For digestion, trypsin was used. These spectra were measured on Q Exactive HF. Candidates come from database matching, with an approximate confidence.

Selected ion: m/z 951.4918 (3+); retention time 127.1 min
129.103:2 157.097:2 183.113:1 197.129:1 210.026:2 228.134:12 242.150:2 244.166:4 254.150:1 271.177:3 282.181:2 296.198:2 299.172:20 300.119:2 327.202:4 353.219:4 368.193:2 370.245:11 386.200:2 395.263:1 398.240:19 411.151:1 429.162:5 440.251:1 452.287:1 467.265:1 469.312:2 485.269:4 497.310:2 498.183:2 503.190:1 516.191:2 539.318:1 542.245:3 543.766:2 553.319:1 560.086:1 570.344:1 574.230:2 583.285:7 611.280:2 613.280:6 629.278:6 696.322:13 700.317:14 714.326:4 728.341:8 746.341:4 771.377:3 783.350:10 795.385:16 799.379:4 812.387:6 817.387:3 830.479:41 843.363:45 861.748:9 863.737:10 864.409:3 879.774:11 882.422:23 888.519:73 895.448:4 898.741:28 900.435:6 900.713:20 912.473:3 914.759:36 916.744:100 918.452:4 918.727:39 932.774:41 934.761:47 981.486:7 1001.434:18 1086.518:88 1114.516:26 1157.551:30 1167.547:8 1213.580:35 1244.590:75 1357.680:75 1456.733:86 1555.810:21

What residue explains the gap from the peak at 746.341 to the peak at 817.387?
That is a gap of 71.046, so it matches alanine (A) (residue mass 71.037).

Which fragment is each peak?
244.17 (y2) | 583.29 (y5) | 746.34 (y6) | 817.39 (y7) | 1086.52 (y10) | 543.77 (y10^2+) | 1157.55 (y11) | 1244.59 (y12) | 1357.68 (y13) | 1456.73 (y14) | 1555.81 (y15) | 157.10 (b2) | 228.13 (b3) | 299.17 (b4) | 398.24 (b5) | 497.31 (b6) | 728.34 (y6-18) | 799.38 (y7-18) | 900.44 (y8-18) | 912.47 (y18-17^2+) | 129.10 (a2) | 271.18 (a4) | 370.25 (a5) | 469.31 (a6) | 242.15 (internal VAA) | 300.12 (internal SPD) | 429.16 (internal PDSE) | 503.19 (internal YSHD) | 542.25 (internal PDSEL) | 613.28 (internal PDSELA)

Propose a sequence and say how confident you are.
GVAAVVSPDSELATVVLSAPATAYSHDPK - confident

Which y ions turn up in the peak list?
y2, y5, y6, y7, y10, y11, y12, y13, y14 and y15.